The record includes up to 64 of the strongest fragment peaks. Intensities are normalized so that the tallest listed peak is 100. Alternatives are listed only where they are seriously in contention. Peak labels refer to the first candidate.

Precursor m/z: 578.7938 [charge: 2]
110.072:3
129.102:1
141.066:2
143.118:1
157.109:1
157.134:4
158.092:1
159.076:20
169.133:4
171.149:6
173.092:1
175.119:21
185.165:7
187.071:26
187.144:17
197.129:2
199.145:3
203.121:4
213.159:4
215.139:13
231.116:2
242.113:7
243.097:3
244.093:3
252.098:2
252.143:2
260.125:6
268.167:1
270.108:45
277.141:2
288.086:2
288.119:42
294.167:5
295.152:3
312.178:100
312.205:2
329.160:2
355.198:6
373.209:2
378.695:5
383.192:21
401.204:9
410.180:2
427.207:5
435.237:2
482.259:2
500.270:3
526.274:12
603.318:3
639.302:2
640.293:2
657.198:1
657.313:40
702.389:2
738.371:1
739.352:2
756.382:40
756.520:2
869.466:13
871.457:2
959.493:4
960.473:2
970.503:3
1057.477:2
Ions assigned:
ion	m/z
H immonium	110.072
y1-H2O	157.109
y1-NH3	158.092
a2	159.076
internal AT	173.092
y1	175.119
internal LV-CO	185.165
b2	187.071
internal TL-CO	187.144
internal TL-H2O	197.129
internal VM-CO	203.121
internal LV	213.159
internal TL	215.139
internal VM	231.116
a3	260.125
b3-H2O	270.108
b3	288.119
y2-H2O	294.167
y2-NH3	295.152
y2	312.178
y5²⁺	329.160
a4	373.209
y6²⁺	378.695
b4-H2O	383.192
b4	401.204
y3-NH3	410.180
y3	427.207
y7²⁺	435.237
b5-H2O	482.259
b5	500.270
y4	526.274
y5-H2O	639.302
y5-NH3	640.293
y5	657.313
y6-H2O	738.371
y6-NH3	739.352
y6	756.382
y7	869.466
Likeliest peptide: DATLVMVDHR
How sure: 0.99
PTMs: none; Theoretical neutral mass: 1155.5706 Da; Share of listed intensity explained: 87%; Backbone bonds with an ion: 8 of 9; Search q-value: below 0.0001; Stretches of unproven order: D1-A2

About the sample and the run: Organism(s): Chlamydomonas reinhardtii. Experimental condition: strain: 21gr (CC-1690, mt+); genotype: wild type; material: cilia. Digestion enzyme: trypsin. Tandem mass spectra were obtained on Q Exactive HF by means of HCD fragmentation.